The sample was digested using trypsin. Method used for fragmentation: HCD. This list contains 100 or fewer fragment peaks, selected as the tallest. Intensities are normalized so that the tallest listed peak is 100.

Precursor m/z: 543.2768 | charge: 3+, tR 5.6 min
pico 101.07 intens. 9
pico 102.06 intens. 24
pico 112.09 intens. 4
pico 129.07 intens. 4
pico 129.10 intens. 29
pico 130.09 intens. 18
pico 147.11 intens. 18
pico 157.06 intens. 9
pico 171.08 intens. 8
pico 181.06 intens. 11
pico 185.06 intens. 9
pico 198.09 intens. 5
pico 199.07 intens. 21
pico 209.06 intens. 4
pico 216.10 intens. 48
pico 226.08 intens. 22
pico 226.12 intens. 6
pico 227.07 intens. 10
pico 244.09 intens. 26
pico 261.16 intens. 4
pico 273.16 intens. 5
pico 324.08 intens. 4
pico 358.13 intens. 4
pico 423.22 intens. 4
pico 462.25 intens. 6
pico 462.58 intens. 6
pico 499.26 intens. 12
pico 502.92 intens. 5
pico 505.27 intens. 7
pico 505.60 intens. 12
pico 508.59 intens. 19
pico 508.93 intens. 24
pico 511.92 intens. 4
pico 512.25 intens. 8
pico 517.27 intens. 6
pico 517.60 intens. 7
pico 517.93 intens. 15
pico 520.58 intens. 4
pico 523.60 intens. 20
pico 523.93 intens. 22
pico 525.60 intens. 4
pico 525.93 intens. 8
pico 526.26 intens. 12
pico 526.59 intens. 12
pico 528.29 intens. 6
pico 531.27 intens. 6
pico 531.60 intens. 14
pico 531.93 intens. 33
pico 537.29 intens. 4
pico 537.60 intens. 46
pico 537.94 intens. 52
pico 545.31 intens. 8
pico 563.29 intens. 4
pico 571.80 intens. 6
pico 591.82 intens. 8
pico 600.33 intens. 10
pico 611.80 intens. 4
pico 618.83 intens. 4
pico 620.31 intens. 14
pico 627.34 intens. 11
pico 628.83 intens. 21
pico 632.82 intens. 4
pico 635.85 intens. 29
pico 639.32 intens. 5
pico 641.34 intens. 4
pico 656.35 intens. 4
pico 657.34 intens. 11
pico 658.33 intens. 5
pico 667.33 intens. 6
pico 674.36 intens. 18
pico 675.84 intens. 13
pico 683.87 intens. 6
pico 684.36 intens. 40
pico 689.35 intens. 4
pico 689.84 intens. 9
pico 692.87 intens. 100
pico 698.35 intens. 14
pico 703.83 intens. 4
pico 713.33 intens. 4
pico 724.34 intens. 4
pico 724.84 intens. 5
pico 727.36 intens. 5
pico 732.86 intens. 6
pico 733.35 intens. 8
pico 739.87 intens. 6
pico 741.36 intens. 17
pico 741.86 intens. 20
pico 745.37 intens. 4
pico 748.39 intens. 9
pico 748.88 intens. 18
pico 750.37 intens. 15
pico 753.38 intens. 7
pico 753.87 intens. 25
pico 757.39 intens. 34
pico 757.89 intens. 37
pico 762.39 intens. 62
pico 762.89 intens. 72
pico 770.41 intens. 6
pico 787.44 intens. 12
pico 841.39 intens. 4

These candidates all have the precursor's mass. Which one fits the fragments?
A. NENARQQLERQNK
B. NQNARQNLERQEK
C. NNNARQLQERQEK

(A)

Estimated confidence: fairly high, 90%
Ion assignments:
101.07	imm(Q)
102.06	imm(E)
112.09	imm(R-NH3)
129.10	y1-H2O
130.09	y1-NH3
147.11	y1
216.10	a2
226.08	b2-H2O
227.07	b2-NH3
244.09	b2
261.16	y2
273.16	y4++
358.13	b3
462.25	y11+++
462.58	y11+++ iso1
505.27	y12+++
505.60	y12+++ iso1
528.29	y4-NH3
537.60	parent-NH3+++
537.94	parent-NH3+++ iso1
545.31	y4
591.82	y9-NH3++
600.33	y9++
611.80	b10-NH3++
620.31	b10++
627.34	y10-NH3++
635.85	y10++
656.35	y5-H2O
657.34	y5-NH3
674.36	y5
683.87	y11-H2O++
684.36	y11-NH3++
692.87	y11++
713.33	b6
732.86	b12-NH3++
741.36	b12++
741.86	b12++ iso1
748.39	y12-H2O++
748.88	y12-NH3++
757.39	y12++
757.89	y12++ iso1
770.41	y6-NH3
787.44	y6
841.39	b7